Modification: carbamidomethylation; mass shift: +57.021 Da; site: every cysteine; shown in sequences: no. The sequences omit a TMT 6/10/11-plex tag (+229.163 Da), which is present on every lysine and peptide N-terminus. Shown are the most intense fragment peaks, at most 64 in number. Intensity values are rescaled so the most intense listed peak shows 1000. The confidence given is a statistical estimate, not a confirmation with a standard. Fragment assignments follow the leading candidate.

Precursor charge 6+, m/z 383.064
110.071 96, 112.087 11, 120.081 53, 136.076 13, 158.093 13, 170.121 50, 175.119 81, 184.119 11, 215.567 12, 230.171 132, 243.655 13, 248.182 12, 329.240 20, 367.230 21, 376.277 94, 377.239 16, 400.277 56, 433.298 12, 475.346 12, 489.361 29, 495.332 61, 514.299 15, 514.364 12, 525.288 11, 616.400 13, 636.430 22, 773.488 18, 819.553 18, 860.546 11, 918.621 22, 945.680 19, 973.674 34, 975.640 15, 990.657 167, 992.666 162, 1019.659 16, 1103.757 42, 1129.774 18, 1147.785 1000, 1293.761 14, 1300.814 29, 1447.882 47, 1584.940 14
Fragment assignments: 110.071 [imm H], 112.087 [imm R-NH3], 120.081 [imm F], 184.119 [b1++], 230.171 [intact tag], 367.230 [b1+], 376.277 [y1+], 433.298 [y2+], 1300.814 [y7+], 1447.882 [y8+], 1584.940 [y9+]
Best match: HQLTHFKERPQGK
Conf.: very likely, 90%
Theoretical neutral mass: 2292.3424 Da
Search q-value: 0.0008
Measured neutral mass: 2292.340 Da

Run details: The sample material stems from Homo sapiens. The sample: strain: iPSC line with NKX2-1 GFP and SFTPC tdTomato reporters; material: iPSC-derived alveolar epithelial type 2 cells; genotype: doxycycline-inducible KRAS G12D in AAVS1; extract: whole proteome; tmt mix: doxycycline vs vehicle. The sample was digested using trypsin. Instrument: Q Exactive HF-X. Peaks come from MaxQuant's processed lists, in which most multiply charged fragments are given as 1+.